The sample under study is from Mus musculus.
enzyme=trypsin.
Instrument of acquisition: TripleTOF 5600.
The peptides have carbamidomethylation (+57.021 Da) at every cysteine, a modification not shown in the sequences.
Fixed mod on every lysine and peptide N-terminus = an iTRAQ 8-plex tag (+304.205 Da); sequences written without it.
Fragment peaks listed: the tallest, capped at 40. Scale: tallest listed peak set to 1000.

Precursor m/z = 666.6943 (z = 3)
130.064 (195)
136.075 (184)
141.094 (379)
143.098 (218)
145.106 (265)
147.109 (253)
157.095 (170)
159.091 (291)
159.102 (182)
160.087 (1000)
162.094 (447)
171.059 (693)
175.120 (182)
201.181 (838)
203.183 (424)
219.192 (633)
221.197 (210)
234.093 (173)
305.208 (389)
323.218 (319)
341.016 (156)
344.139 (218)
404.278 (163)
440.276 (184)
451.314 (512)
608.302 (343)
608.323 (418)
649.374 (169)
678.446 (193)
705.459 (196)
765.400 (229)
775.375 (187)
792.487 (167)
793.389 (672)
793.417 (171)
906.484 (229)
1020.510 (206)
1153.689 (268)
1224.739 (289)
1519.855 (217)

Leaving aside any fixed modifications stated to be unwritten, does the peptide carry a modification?
No modifications to list.

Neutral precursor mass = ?
From (m/z − 1.00728) × 3 we get 1997.061 Da.

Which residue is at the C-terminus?
The residue is lysine (K).

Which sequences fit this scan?
TSDANINWNNLK - 99%

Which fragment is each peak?
159.091 imm W, 451.314 y1, 608.323 b3, 678.446 y3, 765.400 a5, 775.375 b5-H2O, 792.487 y4, 793.389 b5, 906.484 b6, 1020.510 b7

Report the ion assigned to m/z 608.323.
At m/z 608.323: b3, corresponding to the first 3 residues (TSD), charge 1+.

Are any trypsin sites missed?
There are none.

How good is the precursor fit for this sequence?
m/z (calc) = 666.7003; error = -9.0 ppm.